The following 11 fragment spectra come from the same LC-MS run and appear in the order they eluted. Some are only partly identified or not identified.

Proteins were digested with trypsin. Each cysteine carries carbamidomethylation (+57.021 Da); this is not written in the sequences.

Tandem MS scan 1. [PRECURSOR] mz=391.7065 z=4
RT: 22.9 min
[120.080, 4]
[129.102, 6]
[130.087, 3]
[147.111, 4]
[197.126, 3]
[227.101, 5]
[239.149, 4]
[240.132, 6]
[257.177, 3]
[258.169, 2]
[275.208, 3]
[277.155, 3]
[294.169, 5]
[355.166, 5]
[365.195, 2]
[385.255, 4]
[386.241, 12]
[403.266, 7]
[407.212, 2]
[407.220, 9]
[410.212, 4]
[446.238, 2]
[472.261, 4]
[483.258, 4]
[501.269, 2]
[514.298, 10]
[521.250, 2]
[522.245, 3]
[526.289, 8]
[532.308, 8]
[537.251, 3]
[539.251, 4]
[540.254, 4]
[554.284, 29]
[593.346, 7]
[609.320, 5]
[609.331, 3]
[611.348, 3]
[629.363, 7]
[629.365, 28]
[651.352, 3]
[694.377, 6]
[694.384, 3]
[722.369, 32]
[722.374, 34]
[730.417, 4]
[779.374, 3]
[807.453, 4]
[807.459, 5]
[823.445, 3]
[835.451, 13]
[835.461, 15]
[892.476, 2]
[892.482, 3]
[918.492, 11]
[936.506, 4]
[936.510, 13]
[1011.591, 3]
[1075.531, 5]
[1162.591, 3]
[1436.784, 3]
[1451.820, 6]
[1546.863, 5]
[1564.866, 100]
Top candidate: [Acetyl]-SYPYPALTPEQKK, strong
Fragment ions:
mz,ion
147.111,y(1)+
275.208,y(2)+
403.266,y(3)+
532.308,y(4)+
629.363,y(5)+
730.417,y(6)+
1011.591,y(9)+
129.102,y(1)-H2O+
130.087,y(1)-NH3+
385.255,y(3)-H2O+
386.241,y(3)-NH3+
514.298,y(4)-H2O+
611.348,y(5)-H2O+

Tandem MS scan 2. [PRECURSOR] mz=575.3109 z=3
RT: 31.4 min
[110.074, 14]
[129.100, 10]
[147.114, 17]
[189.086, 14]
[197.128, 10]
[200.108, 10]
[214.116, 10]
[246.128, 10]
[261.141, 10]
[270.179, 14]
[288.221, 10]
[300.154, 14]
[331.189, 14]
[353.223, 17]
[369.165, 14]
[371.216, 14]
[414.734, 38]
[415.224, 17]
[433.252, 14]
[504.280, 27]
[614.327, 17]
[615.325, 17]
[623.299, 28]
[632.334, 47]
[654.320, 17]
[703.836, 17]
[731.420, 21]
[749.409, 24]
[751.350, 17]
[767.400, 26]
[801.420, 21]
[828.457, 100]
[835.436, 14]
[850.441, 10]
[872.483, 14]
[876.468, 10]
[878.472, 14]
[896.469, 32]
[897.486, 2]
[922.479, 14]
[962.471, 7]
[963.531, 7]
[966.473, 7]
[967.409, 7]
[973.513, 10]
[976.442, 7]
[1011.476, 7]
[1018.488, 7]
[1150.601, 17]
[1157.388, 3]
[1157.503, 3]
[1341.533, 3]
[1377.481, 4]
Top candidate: EKLPGELEPVQAAQSK, strong
Fragment ions:
mz,ion
147.114,y(1)+
504.280,y(5)+
632.334,y(6)+
828.457,y(8)+
414.734,y(8)++
896.469,b(8)+
415.224,y(4)-H2O+
614.327,y(6)-H2O+
353.223,b(3)-H2O+
749.409,b(7)-H2O+
878.472,b(8)-H2O+
197.128,int PV
300.154,int GEL

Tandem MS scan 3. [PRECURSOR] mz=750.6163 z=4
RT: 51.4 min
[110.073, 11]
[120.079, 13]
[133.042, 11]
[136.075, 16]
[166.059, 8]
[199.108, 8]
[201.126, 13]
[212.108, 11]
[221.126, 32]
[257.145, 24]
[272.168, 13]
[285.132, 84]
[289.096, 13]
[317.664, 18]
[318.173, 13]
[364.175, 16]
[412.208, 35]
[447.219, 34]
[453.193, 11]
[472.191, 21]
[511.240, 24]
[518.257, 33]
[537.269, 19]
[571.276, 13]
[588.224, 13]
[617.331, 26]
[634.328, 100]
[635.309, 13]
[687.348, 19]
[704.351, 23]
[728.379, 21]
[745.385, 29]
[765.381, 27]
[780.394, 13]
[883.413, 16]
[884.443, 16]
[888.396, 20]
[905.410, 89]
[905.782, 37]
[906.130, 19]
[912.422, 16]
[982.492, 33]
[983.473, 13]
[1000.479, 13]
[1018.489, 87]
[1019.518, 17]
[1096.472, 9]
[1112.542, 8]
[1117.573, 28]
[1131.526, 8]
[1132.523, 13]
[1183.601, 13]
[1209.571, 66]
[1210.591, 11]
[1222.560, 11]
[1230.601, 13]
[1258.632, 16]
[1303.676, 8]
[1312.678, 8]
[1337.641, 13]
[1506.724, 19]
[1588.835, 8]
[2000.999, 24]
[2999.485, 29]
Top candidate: FHPEHFLDAQGHFVKPEAFMPFSAGR, strong
Fragment ions:
mz,ion
537.269,y(5)+
634.328,y(6)+
317.664,y(6)++
765.381,y(7)+
912.422,y(8)+
983.473,y(9)+
1209.571,y(11)+
1337.641,y(12)+
905.782,y(24)+++
285.132,b(2)+
1222.560,b(10)+
364.175,b(3)-H2O+
1000.479,b(17)-NH3++
257.145,a(2)+
447.219,int FLDA
110.073,imm H
120.079,imm F

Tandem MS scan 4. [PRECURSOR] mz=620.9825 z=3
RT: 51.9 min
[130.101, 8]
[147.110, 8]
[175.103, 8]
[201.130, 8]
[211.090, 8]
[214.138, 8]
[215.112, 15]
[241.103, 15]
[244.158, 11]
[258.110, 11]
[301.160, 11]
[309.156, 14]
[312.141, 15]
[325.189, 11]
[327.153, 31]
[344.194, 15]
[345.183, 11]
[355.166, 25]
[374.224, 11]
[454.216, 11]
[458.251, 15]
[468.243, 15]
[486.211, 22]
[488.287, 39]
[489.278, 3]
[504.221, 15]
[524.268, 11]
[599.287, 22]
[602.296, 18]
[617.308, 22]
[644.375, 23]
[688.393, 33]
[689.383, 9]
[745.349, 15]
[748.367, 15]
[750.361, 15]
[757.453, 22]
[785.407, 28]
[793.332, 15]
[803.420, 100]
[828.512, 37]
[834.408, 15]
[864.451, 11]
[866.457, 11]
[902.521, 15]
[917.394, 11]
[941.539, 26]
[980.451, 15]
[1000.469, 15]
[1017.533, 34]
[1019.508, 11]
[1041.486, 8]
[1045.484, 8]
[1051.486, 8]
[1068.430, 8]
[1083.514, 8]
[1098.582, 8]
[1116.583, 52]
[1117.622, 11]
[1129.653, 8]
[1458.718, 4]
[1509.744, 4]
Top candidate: EGSVMLQVDVDTVNGGLK, strong
Fragment ions:
mz,ion
488.287,y(5)+
688.393,y(7)+
803.420,y(8)+
1017.533,y(10)+
1116.583,y(11)+
866.457,y(17)++
504.221,b(5)+
617.308,b(6)+
745.349,b(7)+
785.407,y(8)-H2O+
1098.582,y(11)-H2O+
355.166,b(4)-H2O+
486.211,b(5)-H2O+
599.287,b(6)-H2O+
1041.486,b(10)-NH3+

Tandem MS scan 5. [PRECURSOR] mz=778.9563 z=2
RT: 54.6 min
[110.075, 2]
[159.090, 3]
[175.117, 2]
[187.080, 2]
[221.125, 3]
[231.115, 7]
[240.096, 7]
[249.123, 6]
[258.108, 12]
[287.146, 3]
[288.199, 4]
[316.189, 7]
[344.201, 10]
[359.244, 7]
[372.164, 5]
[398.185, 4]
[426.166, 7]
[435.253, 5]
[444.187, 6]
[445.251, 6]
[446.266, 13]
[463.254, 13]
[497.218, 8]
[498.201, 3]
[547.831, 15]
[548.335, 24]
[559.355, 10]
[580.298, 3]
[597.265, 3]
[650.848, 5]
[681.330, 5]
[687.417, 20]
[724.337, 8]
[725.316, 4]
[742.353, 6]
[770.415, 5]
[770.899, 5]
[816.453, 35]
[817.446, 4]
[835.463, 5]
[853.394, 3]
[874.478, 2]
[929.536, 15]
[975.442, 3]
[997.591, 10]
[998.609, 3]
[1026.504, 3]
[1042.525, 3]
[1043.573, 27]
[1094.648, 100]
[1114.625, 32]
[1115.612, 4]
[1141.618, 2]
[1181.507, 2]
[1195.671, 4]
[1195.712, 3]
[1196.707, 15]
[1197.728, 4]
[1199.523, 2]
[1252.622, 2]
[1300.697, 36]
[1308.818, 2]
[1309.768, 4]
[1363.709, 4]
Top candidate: FTITPPSAQVVGVLK, weak
Fragment ions:
mz,ion
997.591,y(10)+
1094.648,y(11)+
547.831,y(11)++
1195.712,y(12)+
249.123,b(2)+
463.254,b(4)+
1141.618,b(11)+
231.115,b(2)-H2O+
344.201,b(3)-H2O+
445.251,b(4)-H2O+
221.125,a(2)+
316.189,int TIT

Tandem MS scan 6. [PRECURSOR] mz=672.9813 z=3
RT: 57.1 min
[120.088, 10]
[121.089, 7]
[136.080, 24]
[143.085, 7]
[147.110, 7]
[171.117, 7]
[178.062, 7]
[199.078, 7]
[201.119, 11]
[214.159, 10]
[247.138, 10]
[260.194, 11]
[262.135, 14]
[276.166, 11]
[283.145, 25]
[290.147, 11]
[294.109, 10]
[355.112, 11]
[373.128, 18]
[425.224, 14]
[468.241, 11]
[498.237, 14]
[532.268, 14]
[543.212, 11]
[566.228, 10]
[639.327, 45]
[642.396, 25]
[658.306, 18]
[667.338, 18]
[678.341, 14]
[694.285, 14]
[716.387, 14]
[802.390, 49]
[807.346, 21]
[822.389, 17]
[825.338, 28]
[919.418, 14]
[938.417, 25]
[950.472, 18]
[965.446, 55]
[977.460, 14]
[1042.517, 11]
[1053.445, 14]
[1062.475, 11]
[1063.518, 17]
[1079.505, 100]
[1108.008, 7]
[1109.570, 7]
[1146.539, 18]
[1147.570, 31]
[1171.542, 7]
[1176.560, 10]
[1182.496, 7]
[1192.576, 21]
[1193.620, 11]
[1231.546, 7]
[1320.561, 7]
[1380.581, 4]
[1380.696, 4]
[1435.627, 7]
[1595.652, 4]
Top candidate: AAFYEDQINYYDTYIK, strong
Fragment ions:
mz,ion
147.110,y(1)+
260.194,y(2)+
639.327,y(5)+
802.390,y(6)+
965.446,y(7)+
1079.505,y(8)+
1192.576,y(9)+
290.147,b(3)+
825.338,b(7)+
938.417,b(8)+
1062.475,y(8)-NH3+

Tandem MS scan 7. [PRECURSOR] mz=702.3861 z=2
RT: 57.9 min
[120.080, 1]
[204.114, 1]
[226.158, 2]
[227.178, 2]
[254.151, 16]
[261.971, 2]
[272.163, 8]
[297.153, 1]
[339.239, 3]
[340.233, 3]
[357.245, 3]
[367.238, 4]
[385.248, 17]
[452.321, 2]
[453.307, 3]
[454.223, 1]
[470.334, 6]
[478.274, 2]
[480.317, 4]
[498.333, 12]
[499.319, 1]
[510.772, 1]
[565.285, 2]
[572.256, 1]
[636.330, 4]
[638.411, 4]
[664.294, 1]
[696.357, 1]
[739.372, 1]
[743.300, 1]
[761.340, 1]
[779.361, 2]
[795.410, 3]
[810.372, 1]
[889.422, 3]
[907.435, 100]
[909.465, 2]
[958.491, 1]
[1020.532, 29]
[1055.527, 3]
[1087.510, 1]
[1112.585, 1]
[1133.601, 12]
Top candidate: AAKLIQRAEEM[Oxidation]K, strong
Fragment ions:
mz,ion
779.361,y(6)+
907.435,y(7)+
454.223,y(7)++
1020.532,y(8)+
510.772,y(8)++
1133.601,y(9)+
889.422,y(7)-H2O+
254.151,b(3)-NH3+
367.238,b(4)-NH3+
480.317,b(5)-NH3+
227.178,int LI

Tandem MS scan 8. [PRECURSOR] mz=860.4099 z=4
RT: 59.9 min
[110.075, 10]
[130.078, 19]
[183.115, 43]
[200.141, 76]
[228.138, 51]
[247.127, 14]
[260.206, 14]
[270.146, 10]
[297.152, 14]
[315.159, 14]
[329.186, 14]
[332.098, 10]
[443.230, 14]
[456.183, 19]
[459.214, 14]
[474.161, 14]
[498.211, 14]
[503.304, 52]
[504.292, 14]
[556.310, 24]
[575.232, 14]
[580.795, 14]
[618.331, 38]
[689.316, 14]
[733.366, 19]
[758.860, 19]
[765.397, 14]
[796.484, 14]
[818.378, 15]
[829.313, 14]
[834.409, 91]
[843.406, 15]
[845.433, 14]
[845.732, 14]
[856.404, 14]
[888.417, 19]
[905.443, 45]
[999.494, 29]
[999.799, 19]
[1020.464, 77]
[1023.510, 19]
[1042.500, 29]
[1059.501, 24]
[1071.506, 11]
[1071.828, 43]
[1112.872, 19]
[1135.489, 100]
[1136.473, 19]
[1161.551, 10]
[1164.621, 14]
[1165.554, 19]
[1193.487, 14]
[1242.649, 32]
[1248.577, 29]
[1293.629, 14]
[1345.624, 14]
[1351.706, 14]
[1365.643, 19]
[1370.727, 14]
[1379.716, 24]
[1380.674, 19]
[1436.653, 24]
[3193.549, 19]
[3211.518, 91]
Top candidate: NLSQILSDREEIAHHMQSTLDDATDDWGIK, strong
Fragment ions:
mz,ion
503.304,y(4)+
618.331,y(5)+
733.366,y(6)+
834.409,y(7)+
905.443,y(8)+
1020.464,y(9)+
1135.489,y(10)+
1248.577,y(11)+
1436.653,y(13)+
999.494,y(26)+++
3211.518,y(28)+
228.138,b(2)+
443.230,b(4)+
556.310,b(5)+
888.417,y(8)-NH3+
3193.549,y(28)-H2O+
297.152,b(3)-H2O+
200.141,a(2)+
329.186,int LSQ

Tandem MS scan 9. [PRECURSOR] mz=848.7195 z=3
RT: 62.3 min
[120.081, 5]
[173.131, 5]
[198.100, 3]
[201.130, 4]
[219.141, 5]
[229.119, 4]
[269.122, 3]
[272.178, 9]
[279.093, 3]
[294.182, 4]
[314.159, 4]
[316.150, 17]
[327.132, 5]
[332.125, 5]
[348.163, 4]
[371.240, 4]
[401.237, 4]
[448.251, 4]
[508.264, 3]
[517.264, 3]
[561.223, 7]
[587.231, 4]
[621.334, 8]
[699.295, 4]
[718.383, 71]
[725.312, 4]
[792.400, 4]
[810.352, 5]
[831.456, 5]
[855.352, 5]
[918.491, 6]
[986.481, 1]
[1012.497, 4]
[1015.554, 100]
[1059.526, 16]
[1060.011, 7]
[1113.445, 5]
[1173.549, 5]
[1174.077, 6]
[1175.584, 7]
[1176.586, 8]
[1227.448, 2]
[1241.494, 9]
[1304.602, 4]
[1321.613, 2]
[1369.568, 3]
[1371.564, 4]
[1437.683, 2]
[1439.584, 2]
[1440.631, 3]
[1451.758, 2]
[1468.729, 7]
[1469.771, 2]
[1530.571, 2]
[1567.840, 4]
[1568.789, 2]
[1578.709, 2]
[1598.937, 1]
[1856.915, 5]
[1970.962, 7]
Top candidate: GVFCDYLEEGAQCPSLPSYVPR, strong
Fragment ions:
mz,ion
371.240,y(3)+
621.334,y(5)+
718.383,y(6)+
831.456,y(7)+
918.491,y(8)+
1015.554,y(9)+
1175.584,y(10)+
855.352,b(7)+
1113.445,b(9)+
1241.494,b(11)+
1369.568,b(12)+
561.223,b(5)-H2O+
120.081,imm F
1176.586,y(10)+ 13C

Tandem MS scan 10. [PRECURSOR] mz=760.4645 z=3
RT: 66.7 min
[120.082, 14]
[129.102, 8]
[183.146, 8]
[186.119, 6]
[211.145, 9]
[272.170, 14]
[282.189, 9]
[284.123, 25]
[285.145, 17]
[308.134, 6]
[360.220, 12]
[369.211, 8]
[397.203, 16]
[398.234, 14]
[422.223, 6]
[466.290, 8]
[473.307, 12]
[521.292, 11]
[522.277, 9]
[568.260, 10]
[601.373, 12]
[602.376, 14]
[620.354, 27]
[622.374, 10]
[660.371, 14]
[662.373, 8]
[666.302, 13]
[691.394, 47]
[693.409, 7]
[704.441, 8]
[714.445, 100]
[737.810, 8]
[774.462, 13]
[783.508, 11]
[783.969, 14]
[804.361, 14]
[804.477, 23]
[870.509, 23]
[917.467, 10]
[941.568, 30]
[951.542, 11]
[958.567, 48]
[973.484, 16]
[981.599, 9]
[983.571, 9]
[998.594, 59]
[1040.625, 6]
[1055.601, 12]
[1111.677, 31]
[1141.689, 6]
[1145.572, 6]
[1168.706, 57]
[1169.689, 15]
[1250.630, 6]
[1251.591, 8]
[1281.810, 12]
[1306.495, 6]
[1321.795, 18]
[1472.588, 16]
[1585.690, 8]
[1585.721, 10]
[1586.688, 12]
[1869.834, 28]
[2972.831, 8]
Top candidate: GKLPPGPTPLPIIGNILQINVK, strong
Fragment ions:
mz,ion
360.220,y(3)+
473.307,y(4)+
601.373,y(5)+
714.445,y(6)+
941.568,y(8)+
998.594,y(9)+
1111.677,y(10)+
1321.795,y(12)+
186.119,b(2)+
958.567,b(10)+
1055.601,b(11)+
1168.706,b(12)+
1281.810,b(13)+
129.102,y(1)-H2O+
774.462,b(16)-H2O++

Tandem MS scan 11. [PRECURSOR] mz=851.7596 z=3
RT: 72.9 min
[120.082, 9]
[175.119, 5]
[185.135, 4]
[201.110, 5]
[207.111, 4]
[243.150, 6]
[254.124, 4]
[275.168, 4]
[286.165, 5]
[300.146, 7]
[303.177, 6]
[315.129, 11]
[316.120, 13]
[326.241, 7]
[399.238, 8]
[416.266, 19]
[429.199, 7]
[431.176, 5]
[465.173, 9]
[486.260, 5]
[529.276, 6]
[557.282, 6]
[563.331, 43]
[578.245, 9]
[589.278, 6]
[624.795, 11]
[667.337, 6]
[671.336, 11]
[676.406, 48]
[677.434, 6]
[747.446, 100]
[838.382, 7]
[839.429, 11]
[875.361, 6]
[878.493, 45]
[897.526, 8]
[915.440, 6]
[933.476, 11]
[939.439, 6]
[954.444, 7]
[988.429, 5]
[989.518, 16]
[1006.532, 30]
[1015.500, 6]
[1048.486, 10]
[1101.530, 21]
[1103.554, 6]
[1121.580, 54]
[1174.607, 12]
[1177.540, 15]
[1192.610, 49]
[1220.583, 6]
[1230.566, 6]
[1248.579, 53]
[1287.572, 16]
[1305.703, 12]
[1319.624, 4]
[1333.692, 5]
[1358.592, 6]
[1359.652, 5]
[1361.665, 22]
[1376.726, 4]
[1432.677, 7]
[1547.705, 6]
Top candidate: FSDDINKIDEAIADQMALFLQR, very strong
Fragment ions:
mz,ion
175.119,y(1)+
303.177,y(2)+
416.266,y(3)+
563.331,y(4)+
676.406,y(5)+
747.446,y(6)+
878.493,y(7)+
1006.532,y(8)+
1121.580,y(9)+
1192.610,y(10)+
1305.703,y(11)+
1376.726,y(12)+
578.245,b(5)+
933.476,b(8)+
1048.486,b(9)+
1177.540,b(10)+
589.278,b(10)++
1248.579,b(11)+
624.795,b(11)++
1361.665,b(12)+
1432.677,b(13)+
1547.705,b(14)+
838.382,b(15)++
939.439,b(17)++
399.238,y(3)-NH3+
989.518,y(8)-NH3+
1103.554,y(9)-H2O+
1174.607,y(10)-H2O+
915.440,b(8)-H2O+
1230.566,b(11)-H2O+
207.111,a(2)+
1220.583,a(11)+
315.129,int ADQ
429.199,int IDEA
431.176,int SDDI
486.260,int KIDE
120.082,imm F